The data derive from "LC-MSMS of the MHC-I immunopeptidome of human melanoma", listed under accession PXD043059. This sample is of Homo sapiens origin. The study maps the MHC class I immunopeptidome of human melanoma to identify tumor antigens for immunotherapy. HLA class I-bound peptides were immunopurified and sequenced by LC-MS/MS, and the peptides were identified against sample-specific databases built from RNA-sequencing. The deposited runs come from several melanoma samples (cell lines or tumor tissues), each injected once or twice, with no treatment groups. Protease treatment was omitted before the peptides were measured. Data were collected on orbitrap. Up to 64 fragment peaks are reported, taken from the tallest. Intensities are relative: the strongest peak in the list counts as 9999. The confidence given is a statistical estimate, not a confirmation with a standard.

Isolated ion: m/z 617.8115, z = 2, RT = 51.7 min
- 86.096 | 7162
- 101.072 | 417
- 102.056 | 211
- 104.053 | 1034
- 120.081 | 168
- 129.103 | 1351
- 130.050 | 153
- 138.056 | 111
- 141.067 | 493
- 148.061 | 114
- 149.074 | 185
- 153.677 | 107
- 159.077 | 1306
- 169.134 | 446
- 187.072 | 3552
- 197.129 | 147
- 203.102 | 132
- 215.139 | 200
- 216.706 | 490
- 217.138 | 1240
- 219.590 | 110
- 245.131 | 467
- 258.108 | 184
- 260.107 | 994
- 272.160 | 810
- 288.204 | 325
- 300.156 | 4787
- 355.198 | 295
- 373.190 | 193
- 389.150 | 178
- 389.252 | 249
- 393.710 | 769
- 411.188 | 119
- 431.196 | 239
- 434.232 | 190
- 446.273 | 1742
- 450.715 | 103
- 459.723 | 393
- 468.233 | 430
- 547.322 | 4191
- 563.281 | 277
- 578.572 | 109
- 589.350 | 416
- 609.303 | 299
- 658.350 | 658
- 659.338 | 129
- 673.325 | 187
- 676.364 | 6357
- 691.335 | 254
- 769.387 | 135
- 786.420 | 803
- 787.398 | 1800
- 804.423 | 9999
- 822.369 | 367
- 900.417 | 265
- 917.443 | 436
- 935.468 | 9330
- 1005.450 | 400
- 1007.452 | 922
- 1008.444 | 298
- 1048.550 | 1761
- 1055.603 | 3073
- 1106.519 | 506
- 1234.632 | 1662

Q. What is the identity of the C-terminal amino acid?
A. L/I = leucine or isoleucine.

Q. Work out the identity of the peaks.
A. {"y(2) +RI": 288.204, "y(3) +T": 389.252, "y(4) +G": 446.273, "y(5) +T": 547.322, "y(6) +E": 676.364, "y(7) +Q": 804.423, "y(8) +M": 935.468, "y(8)^2": 468.233, "y(9) +I": 1048.550, "b(2) +GE": 187.072, "b(3) +I": 300.156, "b(4) +M": 431.196, "y(6)-18": 658.350, "y(6)-17": 659.338, "y(7)-18": 786.420, "y(7)-17": 787.398, "y(7)-18^2": 393.710, "y(8)-17^2": 459.723, "a(2)": 159.077, "a(3)": 272.160, "parent-17^2": 609.303, "int(IM-28)": 217.138, "int(IM)": 245.131, "int(QE)": 258.108, "int(MQ)": 260.107, "int(IMQ)": 373.190, "int(MQE)": 389.150, "imm. L/I": 86.096, "imm. Q": 101.072, "imm. E": 102.056, "imm. M": 104.053}

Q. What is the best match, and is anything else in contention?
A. GEIMQETGTRI
Confidence: 0.99
Competing matches: nothing close

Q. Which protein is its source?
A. Vigilin (HDLBP, Q00341), residues 246 to 256.